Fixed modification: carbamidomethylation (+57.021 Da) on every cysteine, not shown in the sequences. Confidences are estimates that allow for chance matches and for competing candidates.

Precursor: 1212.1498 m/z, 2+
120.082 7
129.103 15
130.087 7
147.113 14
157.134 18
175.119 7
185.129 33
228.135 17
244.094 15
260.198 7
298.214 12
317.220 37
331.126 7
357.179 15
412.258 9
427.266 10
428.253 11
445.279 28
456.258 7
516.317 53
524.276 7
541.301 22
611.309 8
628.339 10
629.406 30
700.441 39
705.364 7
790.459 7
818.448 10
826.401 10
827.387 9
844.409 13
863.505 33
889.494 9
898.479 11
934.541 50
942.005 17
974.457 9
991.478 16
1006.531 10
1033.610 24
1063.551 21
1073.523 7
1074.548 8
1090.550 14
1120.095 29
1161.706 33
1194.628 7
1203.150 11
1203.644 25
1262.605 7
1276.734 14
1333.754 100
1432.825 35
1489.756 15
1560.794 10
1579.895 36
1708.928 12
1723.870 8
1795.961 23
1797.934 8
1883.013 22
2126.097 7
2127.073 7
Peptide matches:
1) AILNESSEFVGDKVAYALAQGLK (0.99)
Elemental formula: C109H175N27O35
Monoisotopic mass: 2422.2744 Da
Error: +4.4 ppm
Bond coverage: 21 of 22
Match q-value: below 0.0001
Observed mass: 2422.285 Da
Stretches of unproven order: A1-I2
Peak assignments:
120.08,Imm-F
129.10,y1-H2O
130.09,y1-NH3
147.11,y1
157.13,a2
185.13,b2
228.14,int. LN
244.09,int. NE
260.20,y2
298.21,b3
317.22,y3
331.13,int. NES
357.18,int. LNE
412.26,b4
427.27,y4-H2O
428.25,y4-NH3
445.28,y4
516.32,y5
524.28,b5-NH3
541.30,b5
611.31,b6-NH3
628.34,b6
629.41,y6
700.44,y7
790.46,y15++
826.40,b8-H2O
827.39,b8-NH3
844.41,b8
863.51,y8
889.49,y17-H2O++
898.48,y17++
934.54,y9
942.01,y18++
974.46,b9-NH3
991.48,b9
1006.53,y19++
1033.61,y10
1063.55,y20++
1073.52,b10-NH3
1090.55,b10
1120.10,y21++
1161.71,y11
1203.15,prec-H2O++
1203.64,prec-NH3++
1262.61,b12
1276.73,y12
1333.75,y13
1432.83,y14
1489.76,b14
1560.79,b15
1579.90,y15
1708.93,y16
1723.87,b16
1795.96,y17
1883.01,y18
2126.10,y20

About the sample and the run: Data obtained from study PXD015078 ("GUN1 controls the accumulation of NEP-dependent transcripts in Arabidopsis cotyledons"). Sample from Arabidopsis thaliana. Recorded for this sample: strain: Col-0; genotype: wild type; material: seedlings (cotyledons); treatment: none (no lincomycin); time: 6 days after sowing; extract: soluble protein fraction. The peptides come from proteins digested with trypsin. The experiment used Q Exactive as its mass spectrometer.